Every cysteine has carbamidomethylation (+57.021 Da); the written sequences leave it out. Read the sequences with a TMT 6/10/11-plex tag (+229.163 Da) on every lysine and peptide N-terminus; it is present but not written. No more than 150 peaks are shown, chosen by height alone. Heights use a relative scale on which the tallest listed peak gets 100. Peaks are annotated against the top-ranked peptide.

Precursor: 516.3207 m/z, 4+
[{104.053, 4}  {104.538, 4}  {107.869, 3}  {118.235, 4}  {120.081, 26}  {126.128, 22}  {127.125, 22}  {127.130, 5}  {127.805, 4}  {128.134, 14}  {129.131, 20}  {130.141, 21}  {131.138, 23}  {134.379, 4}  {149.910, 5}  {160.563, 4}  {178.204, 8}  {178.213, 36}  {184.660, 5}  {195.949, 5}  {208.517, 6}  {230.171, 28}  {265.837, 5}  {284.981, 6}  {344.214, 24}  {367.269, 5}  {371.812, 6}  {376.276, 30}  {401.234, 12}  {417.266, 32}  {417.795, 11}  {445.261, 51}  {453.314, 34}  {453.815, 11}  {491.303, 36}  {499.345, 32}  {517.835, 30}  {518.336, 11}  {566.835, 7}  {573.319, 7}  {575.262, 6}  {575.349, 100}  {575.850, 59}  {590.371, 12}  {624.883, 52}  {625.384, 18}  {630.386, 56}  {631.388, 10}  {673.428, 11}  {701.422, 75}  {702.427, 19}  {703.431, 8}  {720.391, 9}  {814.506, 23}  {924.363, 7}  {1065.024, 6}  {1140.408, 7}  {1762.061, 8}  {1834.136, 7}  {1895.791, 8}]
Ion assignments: y1 at 376.276; y2++ at 367.269; y3++ at 417.795; y4++ at 453.314; y6++ at 575.349; y7++ at 624.883; b3 at 499.345; b4 at 630.386; b5 at 701.422; b6 at 814.506; y6-NH3++ at 566.835; a5 at 673.428; imm M at 104.053; cleaved tag at 230.171; tag reporter at 126.128; tag reporter at 127.125; tag reporter at 127.130; tag reporter at 128.134; tag reporter at 129.131; tag reporter at 130.141; tag reporter at 131.138; y4++ isotope at 453.815; y6++ isotope at 575.850; y7++ isotope at 625.384; b4 isotope at 631.388; b5 isotope at 702.427; b5 2nd isotope at 703.431
Peptide candidates:
#1 VGLMAIVDEATKK, 0.99
Molecular formula: C84[13C]12H167N18[15N]3O25S; Theoretical neutral mass: 2061.2476 Da; Precursor mass error: +2.9 ppm; Intensity explained: 64%; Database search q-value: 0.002; Observed mass: 2061.254 Da

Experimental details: Derived from Felis catus. Digestion was done with trypsin. MS used: Orbitrap Fusion Lumos.